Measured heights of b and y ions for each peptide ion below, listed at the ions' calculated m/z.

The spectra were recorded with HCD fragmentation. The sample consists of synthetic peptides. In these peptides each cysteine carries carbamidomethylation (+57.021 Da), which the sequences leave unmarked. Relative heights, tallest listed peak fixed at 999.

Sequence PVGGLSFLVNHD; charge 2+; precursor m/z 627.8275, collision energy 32
- 134.045(80) (y1)
- 197.128(729) (b2)
- 254.150(230) (b3)
- 271.104(509) (y2)
- 311.171(310) (b4)
- 385.147(569) (y3)
- 424.255(160) (b5)
- 484.215(240) (y4)
- 561.309(80) (b11^2+)
- 597.299(220) (y5)
- 658.356(90) (b7)
- 744.367(160) (y6)
- 771.440(80) (b8)
- 831.400(390) (y7)
- 944.484(120) (y8)
- 1001.505(100) (y9)
- 1058.526(999) (y10)
- 1157.595(210) (y11)

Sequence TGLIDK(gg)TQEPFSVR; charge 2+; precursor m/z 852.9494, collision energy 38
- 159.076(180) (b2)
- 175.119(240) (y1)
- 272.160(430) (b3)
- 274.187(70) (y2)
- 361.219(110) (y3)
- 385.245(30) (b4)
- 500.271(30) (b5)
- 508.288(40) (y4)
- 605.341(999) (y5)
- 716.359(60) (b12^2+)
- 734.383(230) (y6)
- 742.409(20) (b6)
- 862.442(350) (y7)
- 963.489(679) (y8)
- 1205.627(300) (y9)
- 1320.654(440) (y10)
- 1433.738(90) (y11)

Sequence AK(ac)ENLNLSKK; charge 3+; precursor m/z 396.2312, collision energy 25
- 147.113(200) (y1)
- 238.166(100) (y4^2+)
- 242.150(959) (b2)
- 243.121(30) (b4^2+)
- 275.208(110) (y2)
- 295.187(160) (y5^2+)
- 299.663(40) (b5^2+)
- 351.729(110) (y6^2+)
- 356.685(50) (b6^2+)
- 362.240(719) (y3)
- 371.193(240) (b3)
- 408.751(140) (y7^2+)
- 413.227(20) (b7^2+)
- 473.272(959) (y8^2+)
- 475.324(869) (y4)
- 485.235(999) (b4)
- 558.325(839) (y9^2+)
- 589.367(699) (y5)
- 598.320(450) (b5)
- 702.451(80) (y6)
- 712.362(150) (b6)
- 816.494(60) (y7)
- 945.536(20) (y8)

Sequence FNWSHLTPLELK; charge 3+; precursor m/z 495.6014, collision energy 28
- 147.113(240) (y1)
- 260.197(500) (y2)
- 262.119(529) (b2)
- 300.192(260) (y5^2+)
- 336.648(60) (b5^2+)
- 350.716(60) (y6^2+)
- 389.239(70) (y3)
- 475.787(529) (y8^2+)
- 492.240(30) (b8^2+)
- 502.324(60) (y4)
- 519.303(539) (y9^2+)
- 599.376(929) (y5)
- 612.343(939) (y10^2+)
- 669.364(999) (y11^2+)
- 672.289(60) (b5)
- 700.424(430) (y6)
- 785.373(40) (b6)
- 813.508(290) (y7)
- 886.421(80) (b7)
- 950.567(130) (y8)
- 1037.599(150) (y9)
- 1225.600(40) (b10)

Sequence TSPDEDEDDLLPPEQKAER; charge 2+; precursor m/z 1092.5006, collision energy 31
- 375.199(30) (y3)
- 631.352(30) (y5)
- 857.448(60) (y7)
- 889.306(20) (b8)
- 954.500(999) (y8)
- 998.461(90) (y17^2+)
- 1004.333(40) (b9)
- 1067.584(90) (y9)
- 1117.417(50) (b10)
- 1180.668(50) (y10)
- 1230.501(50) (b11)
- 1295.695(30) (y11)